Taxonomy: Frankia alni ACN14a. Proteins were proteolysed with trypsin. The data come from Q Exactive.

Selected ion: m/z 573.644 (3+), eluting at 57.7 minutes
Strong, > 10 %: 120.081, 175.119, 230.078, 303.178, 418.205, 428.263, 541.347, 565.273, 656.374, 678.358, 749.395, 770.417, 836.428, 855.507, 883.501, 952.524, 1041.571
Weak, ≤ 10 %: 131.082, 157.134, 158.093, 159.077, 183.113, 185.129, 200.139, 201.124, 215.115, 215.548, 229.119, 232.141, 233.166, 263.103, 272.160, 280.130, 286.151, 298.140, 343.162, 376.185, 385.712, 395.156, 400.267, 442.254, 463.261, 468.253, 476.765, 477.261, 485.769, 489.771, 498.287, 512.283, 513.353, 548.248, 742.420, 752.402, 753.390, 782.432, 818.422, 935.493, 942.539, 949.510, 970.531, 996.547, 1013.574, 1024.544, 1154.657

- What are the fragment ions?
  175.119 is y1 | 232.141 is y2 | 303.178 is y3 | 418.205 is y4 | 565.273 is y5 | 678.358 is y6 | 749.395 is y7 | 836.428 is y8 | 949.510 is y9 | 158.093 is b3++ | 428.263 is b4 | 541.347 is b5 | 656.374 is b6 | 770.417 is b7 | 385.712 is b7++ | 883.501 is b8 | 442.254 is b8++ | 970.531 is b9 | 485.769 is b9++ | 1041.571 is b10 | 1154.657 is b11 | 215.115 is y2-NH3 | 286.151 is y3-NH3 | 548.248 is y5-NH3 | 818.422 is y8-H2O | 752.402 is b7-H2O | 753.390 is b7-NH3 | 952.524 is b9-H2O | 476.765 is b9-H2O++ | 477.261 is b9-NH3++ | 1024.544 is b10-NH3 | 512.283 is b10-H2O++ | 400.267 is a4 | 513.353 is a5 | 742.420 is a7 | 855.507 is a8 | 942.539 is a9 | 1013.574 is a10 | 131.082 is int(TG-CO) | 157.134 is int(AL-CO) | 159.077 is int(TG) | 183.113 is int(LS-H2O) | 185.129 is int(AL) | 201.124 is int(LS) | 229.119 is int(LD) | 230.078 is int(DN) | 263.103 is int(FD) | 272.160 is int(TGL) | 343.162 is int(LDN) | 376.185 is int(LFD) | 120.081 is F immonium

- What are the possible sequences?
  {"RTGLLDNLSALFDAGR": "99%"}